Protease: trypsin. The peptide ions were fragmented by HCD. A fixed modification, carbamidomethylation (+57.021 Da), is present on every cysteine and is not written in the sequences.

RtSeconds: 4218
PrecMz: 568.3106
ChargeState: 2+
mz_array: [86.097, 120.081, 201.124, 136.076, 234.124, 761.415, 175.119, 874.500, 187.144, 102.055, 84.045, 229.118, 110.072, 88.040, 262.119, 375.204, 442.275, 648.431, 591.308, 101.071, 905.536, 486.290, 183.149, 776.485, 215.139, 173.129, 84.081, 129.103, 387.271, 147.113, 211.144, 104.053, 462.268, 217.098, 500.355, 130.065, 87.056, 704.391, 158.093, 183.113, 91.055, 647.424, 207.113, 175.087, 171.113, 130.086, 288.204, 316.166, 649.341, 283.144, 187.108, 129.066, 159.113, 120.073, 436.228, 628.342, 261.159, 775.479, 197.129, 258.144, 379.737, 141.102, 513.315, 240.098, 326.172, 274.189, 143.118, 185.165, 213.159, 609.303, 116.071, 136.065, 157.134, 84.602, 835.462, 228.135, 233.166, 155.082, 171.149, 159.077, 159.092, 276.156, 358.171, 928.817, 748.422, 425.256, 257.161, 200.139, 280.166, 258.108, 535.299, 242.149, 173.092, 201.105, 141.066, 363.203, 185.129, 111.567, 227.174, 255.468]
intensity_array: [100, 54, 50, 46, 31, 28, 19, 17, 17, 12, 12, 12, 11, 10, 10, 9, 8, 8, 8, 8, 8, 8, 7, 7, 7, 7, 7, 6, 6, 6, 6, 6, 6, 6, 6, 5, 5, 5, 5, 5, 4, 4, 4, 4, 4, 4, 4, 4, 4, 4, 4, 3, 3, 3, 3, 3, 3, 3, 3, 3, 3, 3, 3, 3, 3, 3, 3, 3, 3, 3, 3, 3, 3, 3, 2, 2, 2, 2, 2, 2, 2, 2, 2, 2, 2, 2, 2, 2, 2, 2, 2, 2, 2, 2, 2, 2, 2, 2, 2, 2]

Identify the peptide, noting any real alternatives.
NFLGLEVSTR [0.99]

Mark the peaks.
immonium L/I	86.097
immonium F	120.081
a2	234.124
y7	761.415
y1	175.119
y8	874.500
immonium E	102.055
immonium E-H2O	84.045
b2	262.119
b3	375.204
y5	591.308
y4	462.268
a1	87.056
y6	704.391
y1-NH3	158.093
y3	363.203

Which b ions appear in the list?
b2 and b3.